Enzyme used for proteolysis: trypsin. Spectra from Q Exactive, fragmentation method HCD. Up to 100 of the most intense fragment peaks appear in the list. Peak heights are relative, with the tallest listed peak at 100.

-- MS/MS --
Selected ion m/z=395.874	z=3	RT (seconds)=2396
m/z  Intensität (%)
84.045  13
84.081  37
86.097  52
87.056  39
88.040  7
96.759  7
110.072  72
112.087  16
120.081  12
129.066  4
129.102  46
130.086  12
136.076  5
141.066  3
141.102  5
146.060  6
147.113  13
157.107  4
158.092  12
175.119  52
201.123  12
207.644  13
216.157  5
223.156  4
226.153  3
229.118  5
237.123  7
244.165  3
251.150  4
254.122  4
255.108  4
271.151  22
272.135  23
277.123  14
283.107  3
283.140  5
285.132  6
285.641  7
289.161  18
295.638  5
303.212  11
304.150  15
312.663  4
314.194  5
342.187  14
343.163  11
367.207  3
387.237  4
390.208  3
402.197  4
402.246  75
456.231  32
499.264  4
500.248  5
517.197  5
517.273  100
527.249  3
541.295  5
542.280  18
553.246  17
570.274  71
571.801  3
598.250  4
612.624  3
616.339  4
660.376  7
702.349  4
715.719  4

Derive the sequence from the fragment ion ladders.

Precursor at m/z 395.874 and 3+, hence neutral mass 1184.600 Da.

y ions, from the C-terminus, starting at water plus a proton (19.018):
y1 175.119: +156.101 = R
y2 289.161: +114.042 = N
y3 402.246: +113.085 = L/I
y4 517.273: +115.027 = D
y5 616.339: +99.066 = V
End of the y ladder to MH+: 569.27 = a gap, not read here

Here is the b series, read from the N-terminus and starting from a proton (1.007):
b2 271.151: +270.144 = perhaps N + R (order unknown)
b3 342.187: +71.036 = A
b4 456.231: +114.044 = N
b5 570.274: +114.043 = N

What the steps support is [gap 270.144]ANNVDLNR; they leave the rest open. L stands for leucine or isoleucine, which have the same mass.

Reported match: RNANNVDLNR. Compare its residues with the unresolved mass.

Gap 270.144 -> RN (270.144)
Whole peptide: calculated 1184.601 Da, measured 1184.600.

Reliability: 0.99
Annotation:
517.273 y4
402.246 y3
570.274 b5
86.097 imm. L/I
175.119 y1
87.056 imm. N
456.231 b4
272.135 y2-NH3
271.151 b2
289.161 y2
542.280 a5
553.246 b5-NH3
112.087 imm. R-NH3
342.187 b3
201.123 int DL-CO
158.092 y1-NH3
343.163 int DLN
88.040 imm. D
285.641 b5^2+
500.248 y4-NH3
229.118 int DL
314.194 a3
616.339 y5
254.122 b2-NH3
499.264 y4-H2O
157.107 y1-H2O